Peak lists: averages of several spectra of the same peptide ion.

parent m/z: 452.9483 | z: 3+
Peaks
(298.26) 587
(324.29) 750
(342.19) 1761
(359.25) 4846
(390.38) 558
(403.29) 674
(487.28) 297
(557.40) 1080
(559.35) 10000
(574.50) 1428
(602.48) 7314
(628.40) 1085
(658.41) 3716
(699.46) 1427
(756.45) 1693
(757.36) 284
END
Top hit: KL[Label:13C(6)]LAAVPVAEPSR
Posterior probability: 0.90
Modifications: a heavy SILAC label on L2
Molecular formula: C55[13C]6H107N17O17
Share of listed intensity explained: 81%
Bonds covered: 4 of 12
Protein: Glutathione import ATP-binding protein GsiA (gsiA, P75796)
Fragment ions:
* 342.19 = y3-NH3
* 359.25 = y3
* 559.35 = y5
* 574.50 = a6
* 602.48 = b6
* 658.41 = y6
* 699.46 = b7

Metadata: The sample material stems from Escherichia coli. Fragmentation was done with HCD. Fragment tolerance: 0.5 m/z.